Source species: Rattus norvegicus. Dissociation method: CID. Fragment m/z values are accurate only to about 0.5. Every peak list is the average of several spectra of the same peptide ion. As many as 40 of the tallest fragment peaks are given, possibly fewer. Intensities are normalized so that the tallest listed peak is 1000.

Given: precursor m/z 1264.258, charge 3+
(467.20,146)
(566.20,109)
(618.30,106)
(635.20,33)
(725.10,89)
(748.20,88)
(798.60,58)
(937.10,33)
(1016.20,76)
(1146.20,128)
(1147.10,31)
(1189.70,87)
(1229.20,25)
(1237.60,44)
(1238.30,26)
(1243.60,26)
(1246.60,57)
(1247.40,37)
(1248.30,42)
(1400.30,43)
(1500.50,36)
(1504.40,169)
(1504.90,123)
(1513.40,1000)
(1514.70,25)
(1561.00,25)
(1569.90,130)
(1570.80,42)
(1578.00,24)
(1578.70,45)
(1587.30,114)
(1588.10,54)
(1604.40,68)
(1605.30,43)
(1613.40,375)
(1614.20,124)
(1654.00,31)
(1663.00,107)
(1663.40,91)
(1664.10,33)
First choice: Q[Gln->pyro-Glu]GANIVSLPEC[Carbamidomethyl]FNSPYGTNYFPEYAEKIPGESTK
Assignment confidence: 0.90
Competing matches: none close
Mods: cyclisation to pyroglutamate on Q1 and carbamidomethylation on C11 | Intensity explained: 79% | Organism: Rattus norvegicus | Stretches of unproven order: Q1-I5, P9-E10, C11-F12, P15-Y16, G17-T18, N19-Y20, P22-I28, P29-K34
Labelled peaks: 618.30 = y6, 725.10 = y13++, 798.60 = y14++, 937.10 = y16++, 1016.20 = y18++, 1146.20 = y20++, 1189.70 = y21++, 1246.60 = y22++, 1400.30 = y24++, 1513.40 = y26++, 1569.90 = y27++, 1613.40 = y28++, 1663.00 = y29++, 467.20 = b5, 566.20 = b6, 1500.50 = b14, 1587.30 = b28++, 1237.60 = y22-H2O++, 1504.40 = y26-H2O++, 1604.40 = y28-H2O++, 635.20 = b7-H2O, 748.20 = b8-H2O